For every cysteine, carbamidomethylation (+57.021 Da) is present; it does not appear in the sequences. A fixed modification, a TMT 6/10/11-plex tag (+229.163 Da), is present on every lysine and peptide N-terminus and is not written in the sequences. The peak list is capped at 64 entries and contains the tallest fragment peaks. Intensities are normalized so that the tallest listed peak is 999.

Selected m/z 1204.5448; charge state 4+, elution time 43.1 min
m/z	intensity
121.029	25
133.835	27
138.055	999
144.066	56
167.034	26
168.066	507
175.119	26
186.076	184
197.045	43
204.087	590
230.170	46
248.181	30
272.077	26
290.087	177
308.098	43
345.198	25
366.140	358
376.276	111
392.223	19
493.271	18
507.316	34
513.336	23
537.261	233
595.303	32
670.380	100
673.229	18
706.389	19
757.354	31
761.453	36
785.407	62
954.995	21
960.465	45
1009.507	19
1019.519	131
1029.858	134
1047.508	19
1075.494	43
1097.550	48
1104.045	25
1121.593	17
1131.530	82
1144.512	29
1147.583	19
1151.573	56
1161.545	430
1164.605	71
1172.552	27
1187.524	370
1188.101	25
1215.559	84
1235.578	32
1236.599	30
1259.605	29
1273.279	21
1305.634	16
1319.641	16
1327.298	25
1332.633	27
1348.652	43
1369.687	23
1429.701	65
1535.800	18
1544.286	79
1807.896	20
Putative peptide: no peptide assigned
Measured neutral mass: 4814.150 Da

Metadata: Species: Mus musculus. Experimental condition: strain: NOD; fraction: HiRIEF fraction 01. Cleavage enzyme: trypsin. Instrument: Q Exactive HF (fragmentation by HCD).